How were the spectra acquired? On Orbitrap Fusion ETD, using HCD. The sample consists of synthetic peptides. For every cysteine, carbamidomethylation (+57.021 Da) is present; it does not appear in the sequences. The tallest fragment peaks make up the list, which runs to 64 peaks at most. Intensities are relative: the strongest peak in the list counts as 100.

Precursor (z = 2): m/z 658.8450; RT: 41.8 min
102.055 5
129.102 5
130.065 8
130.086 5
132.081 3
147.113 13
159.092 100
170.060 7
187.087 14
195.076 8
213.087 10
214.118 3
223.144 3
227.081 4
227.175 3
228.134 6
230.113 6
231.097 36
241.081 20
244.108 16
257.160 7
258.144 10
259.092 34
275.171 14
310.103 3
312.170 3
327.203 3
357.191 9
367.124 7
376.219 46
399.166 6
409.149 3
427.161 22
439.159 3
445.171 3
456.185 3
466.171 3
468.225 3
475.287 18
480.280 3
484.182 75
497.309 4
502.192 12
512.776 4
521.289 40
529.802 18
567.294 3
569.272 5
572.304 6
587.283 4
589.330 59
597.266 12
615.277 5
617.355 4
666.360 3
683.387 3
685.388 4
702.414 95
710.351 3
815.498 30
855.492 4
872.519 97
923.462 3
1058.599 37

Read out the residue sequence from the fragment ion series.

Given a precursor m/z of 658.8450 and a charge of 2+, the neutral mass equals 1315.675 Da.

y ladder, starting at 19.018 for water plus a proton, read from the C-terminus:
y1 147.113: +128.095 = K
y2 275.171: +128.058 = Q
y3 376.219: +101.048 = T
y4 475.287: +99.068 = V
y5 589.330: +114.043 = N
y6 702.414: +113.084 = L/I
y7 815.498: +113.084 = L/I
y8 872.519: +57.021 = G
y9 1058.599: +186.080 = W
MH+ - last y ion: 258.08 = maybe E + E

b series (read from the N-terminus; start 1.007, a proton):
b2 259.092: +258.085 = maybe E + E
b3 445.171: +186.079 = W
b4 502.192: +57.021 = G
b5 615.277: +113.085 = L/I

Result: [gap 258.085]WGLLNVTQK, incomplete where a mass is shown. Leu and Ile weigh the same, so both are written L.

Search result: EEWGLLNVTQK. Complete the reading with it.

258.085 Da is EE, whose residues add up to 258.085.
The whole peptide comes to 1315.677 Da, against 1315.675 measured.

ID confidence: confident, 99%
Annotation: 102.055 a1, 129.102 y1-H2O, 130.086 y1-NH3, 147.113 y1, 159.092 W immonium, 214.118 internal-NV, 227.175 internal-LL, 228.134 internal-LN, 230.113 internal-TQ, 231.097 a2, 241.081 b2-H2O, 244.108 internal-WG, 257.160 y2-H2O, 258.144 y2-NH3, 259.092 b2, 275.171 y2, 327.203 internal-LNV, 357.191 internal-WGL, 376.219 y3, 427.161 b3-H2O, 445.171 b3, 475.287 y4, 484.182 b4-H2O, 502.192 b4, 521.289 y9-NH3^2, 529.802 y9^2, 572.304 y5-NH3, 587.283 a5, 589.330 y5, 597.266 b5-H2O, 615.277 b5, 685.388 y6-NH3, 702.414 y6, 710.351 b6-H2O, 815.498 y7, 855.492 y8-NH3, 872.519 y8, 923.462 b8-H2O, 1058.599 y9